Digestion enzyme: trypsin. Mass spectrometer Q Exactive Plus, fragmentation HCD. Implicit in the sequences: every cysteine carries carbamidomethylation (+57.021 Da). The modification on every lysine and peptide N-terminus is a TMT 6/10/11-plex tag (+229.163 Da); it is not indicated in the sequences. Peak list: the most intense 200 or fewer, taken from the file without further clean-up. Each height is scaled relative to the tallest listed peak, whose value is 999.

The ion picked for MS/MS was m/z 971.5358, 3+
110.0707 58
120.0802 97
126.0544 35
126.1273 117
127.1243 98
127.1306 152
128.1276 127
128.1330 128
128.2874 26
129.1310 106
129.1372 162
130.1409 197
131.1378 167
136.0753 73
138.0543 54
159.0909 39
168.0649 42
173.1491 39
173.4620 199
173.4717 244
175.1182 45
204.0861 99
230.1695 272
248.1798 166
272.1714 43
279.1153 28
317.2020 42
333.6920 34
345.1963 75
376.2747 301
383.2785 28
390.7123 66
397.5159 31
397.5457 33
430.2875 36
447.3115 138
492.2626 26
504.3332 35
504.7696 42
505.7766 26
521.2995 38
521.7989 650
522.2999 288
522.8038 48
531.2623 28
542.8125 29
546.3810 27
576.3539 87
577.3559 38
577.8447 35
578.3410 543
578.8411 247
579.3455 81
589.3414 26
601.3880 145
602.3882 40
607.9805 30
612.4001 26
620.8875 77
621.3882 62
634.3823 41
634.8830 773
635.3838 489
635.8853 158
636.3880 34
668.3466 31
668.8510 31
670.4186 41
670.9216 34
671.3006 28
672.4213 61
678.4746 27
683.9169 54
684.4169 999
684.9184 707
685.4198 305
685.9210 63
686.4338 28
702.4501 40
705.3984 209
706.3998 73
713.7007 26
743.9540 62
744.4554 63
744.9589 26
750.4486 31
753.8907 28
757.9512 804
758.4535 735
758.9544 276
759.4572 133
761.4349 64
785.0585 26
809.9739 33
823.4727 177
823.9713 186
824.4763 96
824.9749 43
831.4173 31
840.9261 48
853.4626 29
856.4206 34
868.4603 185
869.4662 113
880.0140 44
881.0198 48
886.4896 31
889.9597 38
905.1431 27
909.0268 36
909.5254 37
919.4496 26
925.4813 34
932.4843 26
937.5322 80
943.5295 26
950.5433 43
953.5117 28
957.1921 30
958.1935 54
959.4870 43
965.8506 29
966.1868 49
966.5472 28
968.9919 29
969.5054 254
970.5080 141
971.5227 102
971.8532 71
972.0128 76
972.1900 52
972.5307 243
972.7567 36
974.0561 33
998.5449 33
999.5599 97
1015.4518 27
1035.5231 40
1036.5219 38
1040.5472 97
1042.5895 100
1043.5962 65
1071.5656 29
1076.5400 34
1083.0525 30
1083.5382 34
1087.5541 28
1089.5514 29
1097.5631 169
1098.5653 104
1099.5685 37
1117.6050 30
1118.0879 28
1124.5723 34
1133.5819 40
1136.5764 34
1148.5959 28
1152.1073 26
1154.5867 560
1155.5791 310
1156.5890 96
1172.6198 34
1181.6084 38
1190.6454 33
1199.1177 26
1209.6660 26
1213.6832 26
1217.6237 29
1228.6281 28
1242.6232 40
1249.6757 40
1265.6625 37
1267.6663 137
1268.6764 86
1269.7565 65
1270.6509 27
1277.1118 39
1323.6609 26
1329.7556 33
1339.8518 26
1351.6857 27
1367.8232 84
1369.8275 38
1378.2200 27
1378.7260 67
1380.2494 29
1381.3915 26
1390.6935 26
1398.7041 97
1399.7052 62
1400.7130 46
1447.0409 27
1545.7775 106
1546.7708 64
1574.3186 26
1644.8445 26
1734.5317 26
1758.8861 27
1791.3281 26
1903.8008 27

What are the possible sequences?
DKPQDIIVFMIGGATYEEAK [confident]

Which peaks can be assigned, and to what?
684.4169 = b8++ | 757.9512 = b9++ | 634.8830 = b7++ | 758.4535 = b9++ isotope | 684.9184 = b8++ isotope | 521.7989 = b5++ | 1154.5867 = y9 | 578.3410 = b6++ | 635.3838 = b7++ isotope | 685.4198 = b8++ 2nd isotope | 376.2747 = y1 | 522.2999 = b5++ isotope | 758.9544 = b9++ 2nd isotope | 230.1695 = cleaved tag | 969.5054 = y6 | 578.8411 = b6++ isotope | 705.3984 = y4 | 130.1409 = reporter | 823.9713 = b10++ isotope | 868.4603 = y5 | 823.4727 = b10++ | 1097.5631 = y8 | 131.1378 = reporter | 129.1372 = reporter | 635.8853 = b7++ 2nd isotope | 127.1306 = reporter | 970.5080 = y6 isotope | 447.3115 = y2 | 1267.6663 = y10 | 759.4572 = b9++ 3rd isotope | 128.1330 = reporter | 128.1276 = reporter | 126.1273 = reporter | 869.4662 = y5 isotope | 1545.7775 = y12 | 129.1310 = reporter | 1098.5653 = y8 isotope | 1042.5895 = b5 | 127.1243 = reporter | 1398.7041 = y11 | 120.0802 = immonium F | 1040.5472 = y7 | 824.4763 = b10++ 2nd isotope | 576.3539 = y3 | 1268.6764 = y10 isotope | 1367.8232 = b8 | 579.3455 = b6++ 2nd isotope | 345.1963 = b1 | 706.3998 = y4 isotope | 136.0753 = immonium Y | 1043.5962 = b5 isotope | 1546.7708 = y12 isotope | 685.9210 = b8++ 3rd isotope | 1399.7052 = y11 isotope | 522.8038 = b5++ 2nd isotope | 1400.7130 = y11 2nd isotope | 880.0140 = b11++ | 824.9749 = b10++ 3rd isotope | 317.2020 = a1 | 702.4501 = b2 | 577.3559 = y3 isotope | 1099.5685 = y8 2nd isotope | 430.2875 = y2-NH3 | 636.3880 = b7++ 3rd isotope | 1136.5764 = y9-H2O | 279.1153 = int FM | 1644.8445 = y13

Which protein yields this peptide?
Vacuolar protein sorting-associated protein 45 (CTHT_0023980, G0S539, Chaetomium thermophilum), residues 545 to 564.